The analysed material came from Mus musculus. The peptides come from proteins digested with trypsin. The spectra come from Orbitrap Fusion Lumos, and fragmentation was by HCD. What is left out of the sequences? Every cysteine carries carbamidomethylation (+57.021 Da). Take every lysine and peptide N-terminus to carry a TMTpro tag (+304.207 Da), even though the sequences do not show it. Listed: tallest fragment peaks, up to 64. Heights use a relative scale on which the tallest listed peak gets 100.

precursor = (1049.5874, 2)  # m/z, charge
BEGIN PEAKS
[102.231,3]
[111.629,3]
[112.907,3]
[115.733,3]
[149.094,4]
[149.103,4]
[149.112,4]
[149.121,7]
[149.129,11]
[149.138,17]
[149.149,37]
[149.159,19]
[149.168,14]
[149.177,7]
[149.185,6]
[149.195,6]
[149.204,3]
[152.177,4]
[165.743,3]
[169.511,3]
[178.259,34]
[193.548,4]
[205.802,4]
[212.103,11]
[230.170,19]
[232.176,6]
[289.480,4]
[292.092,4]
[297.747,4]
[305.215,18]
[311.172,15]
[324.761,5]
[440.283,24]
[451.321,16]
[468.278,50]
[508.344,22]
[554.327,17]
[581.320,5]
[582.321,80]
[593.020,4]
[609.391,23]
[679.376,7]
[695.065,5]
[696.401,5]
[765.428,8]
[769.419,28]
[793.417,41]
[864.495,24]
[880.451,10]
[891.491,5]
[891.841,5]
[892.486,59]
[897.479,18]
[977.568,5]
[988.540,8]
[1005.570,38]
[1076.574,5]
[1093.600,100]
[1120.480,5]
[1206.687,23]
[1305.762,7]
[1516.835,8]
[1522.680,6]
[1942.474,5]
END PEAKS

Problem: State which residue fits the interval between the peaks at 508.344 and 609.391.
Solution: Delta = 101.047; match: threonine (T) (residue mass 101.048).

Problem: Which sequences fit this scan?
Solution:
- YNPNVLPVQCTGK [99%]

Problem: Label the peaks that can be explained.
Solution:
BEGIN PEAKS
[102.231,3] unknown
[111.629,3] unknown
[112.907,3] unknown
[115.733,3] unknown
[149.094,4] unknown
[149.103,4] unknown
[149.112,4] unknown
[149.121,7] unknown
[149.129,11] unknown
[149.138,17] unknown
[149.149,37] unknown
[149.159,19] unknown
[149.168,14] unknown
[149.177,7] unknown
[149.185,6] unknown
[149.195,6] unknown
[149.204,3] unknown
[152.177,4] unknown
[165.743,3] unknown
[169.511,3] unknown
[178.259,34] unknown
[193.548,4] unknown
[205.802,4] unknown
[212.103,11] int NP
[230.170,19] unknown
[232.176,6] unknown
[289.480,4] unknown
[292.092,4] unknown
[297.747,4] unknown
[305.215,18] whole tag
[311.172,15] int PNV
[324.761,5] unknown
[440.283,24] a1
[451.321,16] y1
[468.278,50] b1
[508.344,22] y2
[554.327,17] a2
[581.320,5] unknown
[582.321,80] b2
[593.020,4] unknown
[609.391,23] y3
[679.376,7] b3
[695.065,5] unknown
[696.401,5] unknown
[765.428,8] a4
[769.419,28] y4
[793.417,41] b4
[864.495,24] a5
[880.451,10] y5-NH3
[891.491,5] unknown
[891.841,5] unknown
[892.486,59] b5
[897.479,18] y5
[977.568,5] unknown
[988.540,8] b6-NH3
[1005.570,38] b6
[1076.574,5] y7-NH3
[1093.600,100] y7
[1120.480,5] unknown
[1206.687,23] y8
[1305.762,7] y9
[1516.835,8] y11
[1522.680,6] unknown
[1942.474,5] unknown
END PEAKS

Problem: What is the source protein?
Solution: Sodium/potassium-transporting ATPase subunit beta-1 (Atp1b1, P14094), residues 205 to 217.